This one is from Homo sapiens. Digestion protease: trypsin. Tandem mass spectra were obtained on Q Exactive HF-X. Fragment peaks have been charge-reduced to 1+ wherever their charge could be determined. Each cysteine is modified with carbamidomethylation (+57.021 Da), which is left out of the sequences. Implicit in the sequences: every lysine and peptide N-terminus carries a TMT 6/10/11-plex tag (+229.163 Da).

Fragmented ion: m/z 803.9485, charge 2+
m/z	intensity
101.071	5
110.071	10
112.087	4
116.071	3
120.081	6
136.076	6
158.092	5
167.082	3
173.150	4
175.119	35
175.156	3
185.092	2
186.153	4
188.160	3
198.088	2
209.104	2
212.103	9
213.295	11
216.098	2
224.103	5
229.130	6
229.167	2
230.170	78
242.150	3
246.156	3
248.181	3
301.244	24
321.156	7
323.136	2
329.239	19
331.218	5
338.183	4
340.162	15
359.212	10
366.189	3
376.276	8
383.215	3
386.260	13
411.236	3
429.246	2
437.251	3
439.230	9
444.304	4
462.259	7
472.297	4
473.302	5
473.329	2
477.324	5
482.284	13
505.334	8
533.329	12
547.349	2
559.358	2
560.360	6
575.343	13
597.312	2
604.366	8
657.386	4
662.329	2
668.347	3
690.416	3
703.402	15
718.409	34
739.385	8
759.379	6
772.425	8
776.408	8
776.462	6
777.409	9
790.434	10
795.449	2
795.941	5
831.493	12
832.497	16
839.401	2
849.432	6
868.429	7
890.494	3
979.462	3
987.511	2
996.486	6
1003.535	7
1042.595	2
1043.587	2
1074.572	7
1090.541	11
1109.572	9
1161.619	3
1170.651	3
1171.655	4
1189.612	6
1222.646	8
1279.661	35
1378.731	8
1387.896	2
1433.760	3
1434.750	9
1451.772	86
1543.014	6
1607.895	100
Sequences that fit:
- VGFANLPNQVYR 99%
Modifications: only the fixed ones | Monoisotopic mass: 1605.8830 Da | Precursor mass error: -0.4 ppm | Cleavages seen: 10 of 11 | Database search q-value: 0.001 | Order taken from the database: P7-N8
Interpreted peaks: 101.071 (immonium Q), 112.087 (immonium R-NH3), 120.081 (immonium F), 136.076 (immonium Y), 158.092 (y1-NH3), 175.119 (y1), 230.170 (cleaved tag), 301.244 (a1), 321.156 (y2-NH3), 329.239 (b1), 338.183 (y2), 340.162 (int. PNQ), 386.260 (b2), 437.251 (y3), 439.230 (int. NLPN), 505.334 (a3), 533.329 (b3), 604.366 (b4), 662.329 (y5-NH3), 690.416 (a5), 718.409 (b5), 759.379 (y6-NH3), 776.408 (y6), 831.493 (b6), 1003.535 (y8), 1042.595 (b8), 1074.572 (y9), 1170.651 (b9), 1171.655 (b9 isotope)